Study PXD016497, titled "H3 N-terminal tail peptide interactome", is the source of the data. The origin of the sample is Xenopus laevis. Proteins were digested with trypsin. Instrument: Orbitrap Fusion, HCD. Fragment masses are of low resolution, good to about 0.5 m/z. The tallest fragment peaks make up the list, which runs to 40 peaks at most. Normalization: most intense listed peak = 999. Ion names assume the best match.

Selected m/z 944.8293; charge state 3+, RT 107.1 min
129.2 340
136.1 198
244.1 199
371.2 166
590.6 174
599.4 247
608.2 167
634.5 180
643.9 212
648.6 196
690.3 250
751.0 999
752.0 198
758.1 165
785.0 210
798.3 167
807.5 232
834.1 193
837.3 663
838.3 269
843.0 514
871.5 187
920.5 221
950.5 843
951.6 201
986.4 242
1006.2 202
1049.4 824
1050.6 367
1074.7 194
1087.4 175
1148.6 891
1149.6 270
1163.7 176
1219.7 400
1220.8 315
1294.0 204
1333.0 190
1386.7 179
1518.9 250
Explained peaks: 690.3 is y6; 837.3 is y7; 950.5 is y8; 1049.4 is y9; 1148.6 is y10; 1219.7 is y11; 1518.9 is y14; 871.5 is b7; 986.4 is b8; 608.2 is b10++; 751.0 is b13++; 807.5 is b14++; 843.0 is b15++; 758.1 is b20+++; 371.2 is y3-H2O; 798.3 is b14-H2O++; 834.1 is b15-H2O++; 129.2 is a1; 599.4 is b10-H2O++ or a5; 838.3 is y7 isotope; 951.6 is y8 isotope; 1050.6 is y9 isotope; 1149.6 is y10 isotope; 1220.8 is y11 isotope
Peptide: RVKENEDDQTVADLAVVLFETATLR, probability 90%
Modifications: none; Molecular formula: C122H202N34O43; Theoretical neutral mass: 2831.4665 Da; Error: -0.2 ppm; Cleavages seen: 12 of 24; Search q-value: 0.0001; Neutral mass: 2831.466 Da; Order not fixed by the main ion series: R1-D7, Q9-T10, A12-D13, T21-R25